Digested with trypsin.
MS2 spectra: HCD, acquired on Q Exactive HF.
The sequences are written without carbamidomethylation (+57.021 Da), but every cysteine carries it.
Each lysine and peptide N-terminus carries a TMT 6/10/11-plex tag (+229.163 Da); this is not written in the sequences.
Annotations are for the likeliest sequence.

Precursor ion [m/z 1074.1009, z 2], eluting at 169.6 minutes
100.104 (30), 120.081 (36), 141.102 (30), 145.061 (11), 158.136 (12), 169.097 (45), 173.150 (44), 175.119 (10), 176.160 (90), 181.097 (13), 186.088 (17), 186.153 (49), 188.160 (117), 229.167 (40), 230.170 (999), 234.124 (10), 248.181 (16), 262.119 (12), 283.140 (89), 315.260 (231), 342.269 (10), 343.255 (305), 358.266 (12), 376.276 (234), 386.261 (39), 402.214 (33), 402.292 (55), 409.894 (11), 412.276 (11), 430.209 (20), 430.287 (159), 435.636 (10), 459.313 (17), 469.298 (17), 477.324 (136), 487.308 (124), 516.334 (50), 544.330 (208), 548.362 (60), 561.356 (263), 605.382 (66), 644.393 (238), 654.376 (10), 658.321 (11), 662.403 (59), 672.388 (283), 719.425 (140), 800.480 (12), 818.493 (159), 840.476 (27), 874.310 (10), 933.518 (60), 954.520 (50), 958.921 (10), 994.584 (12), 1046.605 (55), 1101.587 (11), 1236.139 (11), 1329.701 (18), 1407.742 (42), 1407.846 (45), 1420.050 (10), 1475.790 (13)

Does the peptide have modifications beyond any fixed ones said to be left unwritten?
No modifications to list.

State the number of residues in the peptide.
18 residues long.

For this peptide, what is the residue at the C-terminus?
Lysine, written K.

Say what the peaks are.
376.276 is y1, 477.324 is y2, 548.362 is y3, 605.382 is y4, 662.403 is y5, 719.425 is y6, 818.493 is y7, 933.518 is y8, 1046.605 is y9, 343.255 is b1, 430.287 is b2, 487.308 is b3, 544.330 is b4, 672.388 is b5, 840.476 is b7, 954.520 is b8, 1101.587 is b9, 1329.701 is b11, 358.266 is y1-H2O, 644.393 is y5-H2O, 800.480 is y7-H2O, 412.276 is b2-H2O, 469.298 is b3-H2O, 654.376 is b5-H2O, 315.260 is a1, 402.292 is a2, 459.313 is a3, 516.334 is a4, 141.102 is internal-PA-CO, 145.061 is internal-SG, 169.097 is internal-PA, 186.088 is internal-GQ, 234.124 is internal-NF-CO, 262.119 is internal-NF, 283.140 is internal-GQP, 430.209 is internal-PANF, 658.321 is internal-PANFLD, 120.081 is imm F, 230.170 is intact tag

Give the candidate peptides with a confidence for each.
- LSGGQPANFLDVGGGATK [99%]

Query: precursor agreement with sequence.
theoretical_mz=1074.0967; error=+3.9 ppm.